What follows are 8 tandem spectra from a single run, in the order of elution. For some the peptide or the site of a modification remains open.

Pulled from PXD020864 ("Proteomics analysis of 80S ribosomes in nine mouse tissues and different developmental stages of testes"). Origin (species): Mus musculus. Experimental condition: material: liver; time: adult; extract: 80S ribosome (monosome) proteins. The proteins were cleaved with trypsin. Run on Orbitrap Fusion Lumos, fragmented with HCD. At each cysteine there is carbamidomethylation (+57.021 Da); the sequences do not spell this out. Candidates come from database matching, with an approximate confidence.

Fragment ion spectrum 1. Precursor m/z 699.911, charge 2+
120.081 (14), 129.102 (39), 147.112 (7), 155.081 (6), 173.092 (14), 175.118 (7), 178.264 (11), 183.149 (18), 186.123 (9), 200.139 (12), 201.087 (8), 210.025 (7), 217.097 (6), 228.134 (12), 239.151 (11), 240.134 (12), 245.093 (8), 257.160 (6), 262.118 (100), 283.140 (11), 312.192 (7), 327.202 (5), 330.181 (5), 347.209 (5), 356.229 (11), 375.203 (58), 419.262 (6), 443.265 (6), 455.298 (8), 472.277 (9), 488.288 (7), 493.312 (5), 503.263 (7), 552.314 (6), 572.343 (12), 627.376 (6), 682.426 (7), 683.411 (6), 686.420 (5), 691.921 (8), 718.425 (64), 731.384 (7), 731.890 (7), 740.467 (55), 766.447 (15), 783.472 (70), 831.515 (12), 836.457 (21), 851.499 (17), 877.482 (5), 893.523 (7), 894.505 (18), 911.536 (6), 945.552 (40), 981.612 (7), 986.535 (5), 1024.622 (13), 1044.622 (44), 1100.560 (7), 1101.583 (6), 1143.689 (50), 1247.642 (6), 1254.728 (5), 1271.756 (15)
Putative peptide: FNIIQPGPIK[+43.0058]TK - 0.90
Explained intensity: 39%
Bond coverage: 7 of 11
Measured neutral mass: 1397.807 Da
Assigned peaks:
120.081 14 F immonium
129.102 39 y1-H2O
147.112 7 y1
155.081 6 n/a
173.092 14 n/a
175.118 7 n/a
178.264 11 n/a
183.149 18 n/a
186.123 9 n/a
200.139 12 n/a
201.087 8 n/a
210.025 7 n/a
217.097 6 n/a
228.134 12 n/a
239.151 11 n/a
240.134 12 n/a
245.093 8 b2-NH3
257.160 6 n/a
262.118 100 b2
283.140 11 int. QPG
312.192 7 n/a
327.202 5 n/a
330.181 5 n/a
347.209 5 a3
356.229 11 n/a
375.203 58 b3
419.262 6 y3
443.265 6 n/a
455.298 8 n/a
472.277 9 n/a
488.288 7 b4
493.312 5 n/a
503.263 7 n/a
552.314 6 n/a
572.343 12 n/a
627.376 6 n/a
682.426 7 n/a
683.411 6 n/a
686.420 5 y6
691.921 8 n/a
718.425 64 n/a
731.384 7 n/a
731.890 7 n/a
740.467 55 n/a
766.447 15 y7-NH3
783.472 70 y7
831.515 12 n/a
836.457 21 n/a
851.499 17 n/a
877.482 5 n/a
893.523 7 y8-H2O
894.505 18 y8-NH3
911.536 6 y8
945.552 40 n/a
981.612 7 n/a
986.535 5 n/a
1024.622 13 y9
1044.622 44 n/a
1100.560 7 n/a
1101.583 6 n/a
1143.689 50 n/a
1247.642 6 n/a
1254.728 5 n/a
1271.756 15 n/a

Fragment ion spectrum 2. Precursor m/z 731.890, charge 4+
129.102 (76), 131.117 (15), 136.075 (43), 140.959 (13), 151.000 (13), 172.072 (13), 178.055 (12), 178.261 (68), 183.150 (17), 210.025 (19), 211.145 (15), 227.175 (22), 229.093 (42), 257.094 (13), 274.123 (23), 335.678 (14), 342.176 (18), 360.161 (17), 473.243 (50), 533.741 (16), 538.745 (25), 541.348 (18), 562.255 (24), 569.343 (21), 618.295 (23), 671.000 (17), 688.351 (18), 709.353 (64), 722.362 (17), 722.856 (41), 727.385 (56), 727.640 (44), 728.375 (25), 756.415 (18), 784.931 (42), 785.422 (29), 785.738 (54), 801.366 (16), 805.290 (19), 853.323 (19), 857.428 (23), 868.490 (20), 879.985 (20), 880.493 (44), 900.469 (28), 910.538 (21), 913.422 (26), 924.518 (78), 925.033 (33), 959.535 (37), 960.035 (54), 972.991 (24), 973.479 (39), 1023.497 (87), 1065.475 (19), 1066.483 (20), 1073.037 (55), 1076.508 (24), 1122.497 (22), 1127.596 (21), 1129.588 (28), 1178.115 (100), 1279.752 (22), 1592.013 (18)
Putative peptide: KVNGGLPLVTCALRPTGIYGEGHQVMR at M+1 - 0.90
Explained intensity: 42%
Bond coverage: 9 of 26
Measured neutral mass: 2923.531 Da (M+1 peak)
Assigned peaks:
129.102 76 n/a
131.117 15 n/a
136.075 43 Y immonium
140.959 13 n/a
151.000 13 n/a
172.072 13 n/a
178.055 12 n/a
178.261 68 n/a
183.150 17 n/a
210.025 19 n/a
211.145 15 b2-NH3
227.175 22 n/a
229.093 42 int. NGG
257.094 13 n/a
274.123 23 n/a
335.678 14 y5++
342.176 18 int. NGGL
360.161 17 n/a
473.243 50 n/a
533.741 16 n/a
538.745 25 y9++
541.348 18 a6
562.255 24 n/a
569.343 21 b6
618.295 23 n/a
671.000 17 n/a
688.351 18 n/a
709.353 64 n/a
722.362 17 n/a
722.856 41 y13++
727.385 56 parent-NH3++++
727.640 44 parent-NH3++++ 13C
728.375 25 n/a
756.415 18 n/a
784.931 42 n/a
785.422 29 n/a
785.738 54 y21+++
801.366 16 n/a
805.290 19 n/a
853.323 19 n/a
857.428 23 n/a
868.490 20 n/a
879.985 20 n/a
880.493 44 n/a
900.469 28 n/a
910.538 21 n/a
913.422 26 y8
924.518 78 b18++
925.033 33 n/a
959.535 37 n/a
960.035 54 n/a
972.991 24 y17++
973.479 39 n/a
1023.497 87 y18++
1065.475 19 n/a
1066.483 20 n/a
1073.037 55 y19++
1076.508 24 y9
1122.497 22 n/a
1127.596 21 b22++
1129.588 28 y20++
1178.115 100 y21++
1279.752 22 n/a
1592.013 18 n/a

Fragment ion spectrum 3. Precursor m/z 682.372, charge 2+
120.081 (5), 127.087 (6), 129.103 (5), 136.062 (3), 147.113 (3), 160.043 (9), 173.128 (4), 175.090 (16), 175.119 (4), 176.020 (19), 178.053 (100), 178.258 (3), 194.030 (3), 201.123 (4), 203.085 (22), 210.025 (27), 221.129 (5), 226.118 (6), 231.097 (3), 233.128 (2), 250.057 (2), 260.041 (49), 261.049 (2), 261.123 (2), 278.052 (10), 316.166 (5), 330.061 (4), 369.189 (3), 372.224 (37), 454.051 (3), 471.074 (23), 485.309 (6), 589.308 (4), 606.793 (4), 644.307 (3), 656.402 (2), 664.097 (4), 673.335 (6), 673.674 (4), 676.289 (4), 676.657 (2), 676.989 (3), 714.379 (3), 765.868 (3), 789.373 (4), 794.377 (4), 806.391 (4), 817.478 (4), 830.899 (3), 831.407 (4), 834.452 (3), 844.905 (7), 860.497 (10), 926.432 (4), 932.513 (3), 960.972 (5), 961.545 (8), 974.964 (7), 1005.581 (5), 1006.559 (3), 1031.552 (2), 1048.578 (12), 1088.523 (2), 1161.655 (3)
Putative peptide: AMLSTGFK[+43.0058]IPQK - 0.90
Explained intensity: 26%
Bond coverage: 8 of 11
Measured neutral mass: 1362.729 Da
Assigned peaks:
120.081 5 F immonium
127.087 6 n/a
129.103 5 y1-H2O
136.062 3 n/a
147.113 3 y1
160.043 9 n/a
173.128 4 n/a
175.090 16 a2
175.119 4 n/a
176.020 19 n/a
178.053 100 n/a
178.258 3 n/a
194.030 3 n/a
201.123 4 n/a
203.085 22 b2
210.025 27 n/a
221.129 5 n/a
226.118 6 n/a
231.097 3 n/a
233.128 2 n/a
250.057 2 n/a
260.041 49 n/a
261.049 2 n/a
261.123 2 n/a
278.052 10 n/a
316.166 5 b3
330.061 4 n/a
369.189 3 n/a
372.224 37 y3
454.051 3 n/a
471.074 23 n/a
485.309 6 y4
589.308 4 n/a
606.793 4 n/a
644.307 3 n/a
656.402 2 y5
664.097 4 n/a
673.335 6 n/a
673.674 4 n/a
676.289 4 n/a
676.657 2 n/a
676.989 3 n/a
714.379 3 n/a
765.868 3 n/a
789.373 4 n/a
794.377 4 n/a
806.391 4 n/a
817.478 4 n/a
830.899 3 n/a
831.407 4 n/a
834.452 3 n/a
844.905 7 n/a
860.497 10 y7
926.432 4 n/a
932.513 3 n/a
960.972 5 n/a
961.545 8 y8
974.964 7 n/a
1005.581 5 n/a
1006.559 3 n/a
1031.552 2 y9-NH3
1048.578 12 y9
1088.523 2 n/a
1161.655 3 y10

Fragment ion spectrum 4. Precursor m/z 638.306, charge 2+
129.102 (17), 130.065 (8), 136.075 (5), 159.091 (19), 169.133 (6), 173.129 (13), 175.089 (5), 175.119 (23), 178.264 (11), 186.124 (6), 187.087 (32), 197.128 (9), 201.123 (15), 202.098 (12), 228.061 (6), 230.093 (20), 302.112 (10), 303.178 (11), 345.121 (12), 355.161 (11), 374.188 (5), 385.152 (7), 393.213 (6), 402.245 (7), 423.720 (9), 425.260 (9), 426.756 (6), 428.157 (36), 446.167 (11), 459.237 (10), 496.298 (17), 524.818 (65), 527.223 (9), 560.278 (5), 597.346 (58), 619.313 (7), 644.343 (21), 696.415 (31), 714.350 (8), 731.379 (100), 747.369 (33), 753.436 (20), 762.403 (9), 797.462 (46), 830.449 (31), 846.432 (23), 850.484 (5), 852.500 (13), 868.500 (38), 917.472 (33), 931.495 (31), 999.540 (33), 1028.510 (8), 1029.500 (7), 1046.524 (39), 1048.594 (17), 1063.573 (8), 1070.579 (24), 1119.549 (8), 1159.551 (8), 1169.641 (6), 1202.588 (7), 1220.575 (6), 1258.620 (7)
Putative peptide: [+43.0058]-WDTVSNQVQR - 0.90
Explained intensity: 36%
Bond coverage: 8 of 9
Measured neutral mass: 1274.597 Da
Assigned peaks:
129.102 17 n/a
130.065 8 n/a
136.075 5 n/a
159.091 19 W immonium
169.133 6 n/a
173.129 13 n/a
175.089 5 n/a
175.119 23 y1
178.264 11 n/a
186.124 6 n/a
187.087 32 n/a
197.128 9 n/a
201.123 15 n/a
202.098 12 a1
228.061 6 n/a
230.093 20 b1
302.112 10 n/a
303.178 11 y2
345.121 12 b2
355.161 11 n/a
374.188 5 n/a
385.152 7 n/a
393.213 6 n/a
402.245 7 y3
423.720 9 n/a
425.260 9 n/a
426.756 6 n/a
428.157 36 b3-H2O
446.167 11 b3
459.237 10 n/a
496.298 17 n/a
524.818 65 n/a
527.223 9 b4-H2O
560.278 5 n/a
597.346 58 n/a
619.313 7 n/a
644.343 21 y5
696.415 31 n/a
714.350 8 y6-NH3
731.379 100 y6
747.369 33 n/a
753.436 20 n/a
762.403 9 n/a
797.462 46 n/a
830.449 31 y7
846.432 23 n/a
850.484 5 n/a
852.500 13 n/a
868.500 38 n/a
917.472 33 n/a
931.495 31 y8
999.540 33 n/a
1028.510 8 y9-H2O
1029.500 7 y9-NH3
1046.524 39 y9
1048.594 17 n/a
1063.573 8 n/a
1070.579 24 n/a
1119.549 8 n/a
1159.551 8 n/a
1169.641 6 n/a
1202.588 7 n/a
1220.575 6 n/a
1258.620 7 n/a

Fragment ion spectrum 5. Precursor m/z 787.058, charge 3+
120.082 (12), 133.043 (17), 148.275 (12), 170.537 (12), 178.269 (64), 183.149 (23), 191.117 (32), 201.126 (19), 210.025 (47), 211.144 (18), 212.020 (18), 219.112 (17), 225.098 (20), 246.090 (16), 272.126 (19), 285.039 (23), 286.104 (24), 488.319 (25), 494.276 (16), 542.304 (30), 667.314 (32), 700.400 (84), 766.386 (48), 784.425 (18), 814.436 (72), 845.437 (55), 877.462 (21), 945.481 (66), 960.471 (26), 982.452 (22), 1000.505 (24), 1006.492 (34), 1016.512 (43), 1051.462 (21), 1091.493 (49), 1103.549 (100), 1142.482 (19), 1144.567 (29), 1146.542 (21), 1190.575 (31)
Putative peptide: AFEEEQALRGN[+0.9840]LTDLEPNGVR - 0.55; or AFEEEQ[+0.9840]ALRGNLTDLEPNGVR - 0.15
The site of the modification is ambiguous.
Measured neutral mass: 2358.152 Da
Assigned peaks for the leading candidate:
120.082 12 F immonium
133.043 17 n/a
148.275 12 n/a
170.537 12 n/a
178.269 64 n/a
183.149 23 n/a
191.117 32 a2
201.126 19 n/a
210.025 47 n/a
211.144 18 n/a
212.020 18 n/a
219.112 17 b2
225.098 20 n/a
246.090 16 n/a
272.126 19 n/a
285.039 23 n/a
286.104 24 n/a
488.319 25 n/a
494.276 16 n/a
542.304 30 y5
667.314 32 n/a
700.400 84 n/a
766.386 48 n/a
784.425 18 y7
814.436 72 n/a
845.437 55 n/a
877.462 21 y16++
945.481 66 n/a
960.471 26 n/a
982.452 22 n/a
1000.505 24 y9
1006.492 34 y18++
1016.512 43 n/a
1051.462 21 n/a
1091.493 49 n/a
1103.549 100 n/a
1142.482 19 n/a
1144.567 29 y20++
1146.542 21 n/a
1190.575 31 n/a

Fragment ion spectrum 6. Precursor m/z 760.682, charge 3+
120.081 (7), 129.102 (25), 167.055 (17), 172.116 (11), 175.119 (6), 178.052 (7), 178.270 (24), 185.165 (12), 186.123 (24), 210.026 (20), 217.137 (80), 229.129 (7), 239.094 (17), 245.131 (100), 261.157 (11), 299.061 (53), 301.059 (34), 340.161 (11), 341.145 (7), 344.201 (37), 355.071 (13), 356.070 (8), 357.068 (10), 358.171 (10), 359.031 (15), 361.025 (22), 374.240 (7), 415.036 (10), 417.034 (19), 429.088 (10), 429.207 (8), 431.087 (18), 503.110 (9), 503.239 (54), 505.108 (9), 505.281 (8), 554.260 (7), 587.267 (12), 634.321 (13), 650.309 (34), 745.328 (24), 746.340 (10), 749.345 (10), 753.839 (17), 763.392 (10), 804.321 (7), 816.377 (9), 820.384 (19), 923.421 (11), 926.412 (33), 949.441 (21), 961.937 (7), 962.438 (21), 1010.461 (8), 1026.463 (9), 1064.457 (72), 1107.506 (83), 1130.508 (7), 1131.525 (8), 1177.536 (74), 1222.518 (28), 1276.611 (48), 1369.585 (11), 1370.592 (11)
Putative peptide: [+43.0058]-GKEAPFTHFDPSCLFPACR - 0.55; or GK[+43.0058]EAPFTHFDPSCLFPACR - 0.20
The site of the modification is ambiguous.
Measured neutral mass: 2279.024 Da
Assigned peaks for the leading candidate:
120.081 7 F immonium
129.102 25 n/a
167.055 17 n/a
172.116 11 n/a
175.119 6 y1
178.052 7 n/a
178.270 24 n/a
185.165 12 n/a
186.123 24 n/a
210.026 20 n/a
217.137 80 n/a
229.129 7 b2
239.094 17 n/a
245.131 100 n/a
261.157 11 n/a
299.061 53 n/a
301.059 34 n/a
340.161 11 b3-H2O
341.145 7 b3-NH3
344.201 37 n/a
355.071 13 n/a
356.070 8 n/a
357.068 10 n/a
358.171 10 b3
359.031 15 n/a
361.025 22 n/a
374.240 7 n/a
415.036 10 n/a
417.034 19 n/a
429.088 10 n/a
429.207 8 b4
431.087 18 n/a
503.110 9 n/a
503.239 54 y4
505.108 9 n/a
505.281 8 n/a
554.260 7 y9++
587.267 12 b10++
634.321 13 n/a
650.309 34 y5
745.328 24 y12-NH3++
746.340 10 n/a
749.345 10 n/a
753.839 17 y12++
763.392 10 y6
804.321 7 n/a
816.377 9 n/a
820.384 19 n/a
923.421 11 y7
926.412 33 y15++
949.441 21 n/a
961.937 7 y16++
962.438 21 n/a
1010.461 8 y8
1026.463 9 y17++
1064.457 72 n/a
1107.506 83 y9
1130.508 7 n/a
1131.525 8 n/a
1177.536 74 n/a
1222.518 28 y10
1276.611 48 n/a
1369.585 11 y11
1370.592 11 y11 13C

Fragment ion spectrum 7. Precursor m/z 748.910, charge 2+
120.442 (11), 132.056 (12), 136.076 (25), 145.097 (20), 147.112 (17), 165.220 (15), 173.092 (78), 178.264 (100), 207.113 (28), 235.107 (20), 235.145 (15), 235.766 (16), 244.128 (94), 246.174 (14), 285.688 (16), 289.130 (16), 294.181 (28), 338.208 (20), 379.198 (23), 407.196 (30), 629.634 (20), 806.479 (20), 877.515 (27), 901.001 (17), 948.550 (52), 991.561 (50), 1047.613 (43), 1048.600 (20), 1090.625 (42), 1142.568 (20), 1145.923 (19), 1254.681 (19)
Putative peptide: TAAYVNAIEK[+43.0058]VFK - 0.85
Explained intensity: 53%
Bond coverage: 8 of 12
Measured neutral mass: 1495.805 Da
Assigned peaks:
120.442 11 n/a
132.056 12 n/a
136.076 25 Y immonium
145.097 20 a2
147.112 17 y1
165.220 15 n/a
173.092 78 b2
178.264 100 n/a
207.113 28 int. AY-CO
235.107 20 int. AY
235.145 15 n/a
235.766 16 n/a
244.128 94 b3
246.174 14 n/a
285.688 16 n/a
289.130 16 n/a
294.181 28 y2
338.208 20 n/a
379.198 23 a4
407.196 30 b4
629.634 20 n/a
806.479 20 y6
877.515 27 y7
901.001 17 n/a
948.550 52 n/a
991.561 50 y8
1047.613 43 n/a
1048.600 20 n/a
1090.625 42 y9
1142.568 20 n/a
1145.923 19 n/a
1254.681 19 n/a

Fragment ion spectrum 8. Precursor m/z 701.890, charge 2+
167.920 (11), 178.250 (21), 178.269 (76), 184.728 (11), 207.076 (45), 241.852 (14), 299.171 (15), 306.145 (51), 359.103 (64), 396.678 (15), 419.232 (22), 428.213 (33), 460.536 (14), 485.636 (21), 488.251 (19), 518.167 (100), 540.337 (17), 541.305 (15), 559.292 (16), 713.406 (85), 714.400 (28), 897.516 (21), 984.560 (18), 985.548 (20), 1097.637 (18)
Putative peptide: [+43.0058]-YVISAIPPALGMK - 0.40
Measured neutral mass: 1401.765 Da
Assigned peaks:
167.920 11 n/a
178.250 21 n/a
178.269 76 n/a
184.728 11 n/a
207.076 45 b1
241.852 14 n/a
299.171 15 n/a
306.145 51 b2
359.103 64 n/a
396.678 15 n/a
419.232 22 b3
428.213 33 n/a
460.536 14 n/a
485.636 21 n/a
488.251 19 b4-H2O
518.167 100 n/a
540.337 17 n/a
541.305 15 n/a
559.292 16 b5-H2O
713.406 85 y7
714.400 28 n/a
897.516 21 y9
984.560 18 y10
985.548 20 n/a
1097.637 18 y11